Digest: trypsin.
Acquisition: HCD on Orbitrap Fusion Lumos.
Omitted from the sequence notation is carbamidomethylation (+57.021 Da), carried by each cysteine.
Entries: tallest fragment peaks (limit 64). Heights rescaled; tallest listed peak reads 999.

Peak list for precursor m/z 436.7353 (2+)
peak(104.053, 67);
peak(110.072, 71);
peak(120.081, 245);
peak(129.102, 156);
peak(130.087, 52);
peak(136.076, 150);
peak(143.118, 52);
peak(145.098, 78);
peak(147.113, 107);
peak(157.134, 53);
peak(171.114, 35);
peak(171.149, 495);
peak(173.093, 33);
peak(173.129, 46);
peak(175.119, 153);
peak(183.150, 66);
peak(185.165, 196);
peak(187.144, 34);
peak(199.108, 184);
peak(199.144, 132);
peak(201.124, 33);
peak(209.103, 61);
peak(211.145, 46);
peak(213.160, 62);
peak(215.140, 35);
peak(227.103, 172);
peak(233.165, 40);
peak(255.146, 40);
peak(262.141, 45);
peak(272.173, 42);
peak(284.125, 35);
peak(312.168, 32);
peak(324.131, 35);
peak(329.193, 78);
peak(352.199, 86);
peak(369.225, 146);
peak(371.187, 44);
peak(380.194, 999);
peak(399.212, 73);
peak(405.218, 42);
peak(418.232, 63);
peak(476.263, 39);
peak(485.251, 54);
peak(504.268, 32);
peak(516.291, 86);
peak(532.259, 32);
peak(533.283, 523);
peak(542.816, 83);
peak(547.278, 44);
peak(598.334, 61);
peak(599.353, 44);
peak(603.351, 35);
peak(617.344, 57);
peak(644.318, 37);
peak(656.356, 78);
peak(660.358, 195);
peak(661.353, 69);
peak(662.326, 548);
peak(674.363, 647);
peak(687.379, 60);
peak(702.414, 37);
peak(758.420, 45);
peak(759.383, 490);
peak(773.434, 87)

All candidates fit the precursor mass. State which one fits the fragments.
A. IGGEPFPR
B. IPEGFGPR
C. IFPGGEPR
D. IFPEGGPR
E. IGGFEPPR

B = IPEGFGPR.

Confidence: 99%
Fragment matches: y1 175.119 | y2 272.173 | y3 329.193 | y4 476.263 | y5 533.283 | y6 662.326 | y7 759.383 | y7++ 380.194 | b2 211.145 | y2-NH3 255.146 | y3-NH3 312.168 | y6-H2O 644.318 | y7-H2O++ 371.187 | a2 183.150 | internal PE-CO 199.108 | internal PE 227.103 | internal PEG 284.125 | Imm-F 120.081